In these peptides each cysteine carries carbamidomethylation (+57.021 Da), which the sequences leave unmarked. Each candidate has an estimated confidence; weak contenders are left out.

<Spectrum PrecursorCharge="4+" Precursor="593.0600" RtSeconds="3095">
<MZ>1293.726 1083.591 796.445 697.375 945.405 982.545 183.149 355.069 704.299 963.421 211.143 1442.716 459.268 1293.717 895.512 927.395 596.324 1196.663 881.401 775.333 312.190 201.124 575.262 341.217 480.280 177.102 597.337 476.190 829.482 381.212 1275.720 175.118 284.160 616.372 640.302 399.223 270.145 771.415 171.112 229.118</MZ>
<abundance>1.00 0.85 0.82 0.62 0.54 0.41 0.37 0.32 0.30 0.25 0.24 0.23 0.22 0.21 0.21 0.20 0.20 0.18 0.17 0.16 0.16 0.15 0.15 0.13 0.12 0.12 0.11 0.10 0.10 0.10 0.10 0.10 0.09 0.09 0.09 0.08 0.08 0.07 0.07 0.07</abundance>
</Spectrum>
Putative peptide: GRM[+15.9949]DVEATSLPLTSVVTHGNLR
Reliability: confident, 99%
Modified residues: oxidation on M3; Elemental formula: C99H169N31O34S; Bond coverage: 16 of 21; Protein match: Vacuolar protein sorting-associated protein 29 (SMACR_02505, A0A8S8ZA87); Location: 63-84; Neutral mass: 2368.211 Da; Order not shown by the fragments: R2-D4, T8-S9, G19-L21
Assigned peaks: 175.118 -> y1; 459.268 -> y4; 596.324 -> y5; 697.375 -> y6; 796.445 -> y7; 895.512 -> y8; 982.545 -> y9; 1083.591 -> y10; 1196.663 -> y11; 1293.726 -> y12; 771.415 -> y21+++; 476.190 -> b4; 575.262 -> b5; 704.299 -> b6; 775.333 -> b7; 963.421 -> b9; 1275.720 -> y12-H2O; 640.302 -> b6-CH4SO; 945.405 -> b9-H2O; 183.149 -> LP-CO internal; 201.124 -> SL internal; 211.143 -> LP internal; 229.118 -> VE internal; 312.190 -> PLT internal; 399.223 -> TSLP internal

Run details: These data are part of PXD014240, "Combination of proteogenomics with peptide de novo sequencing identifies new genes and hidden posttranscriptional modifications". Sample source (organism): Sordaria macrospora. Digestion enzyme: trypsin.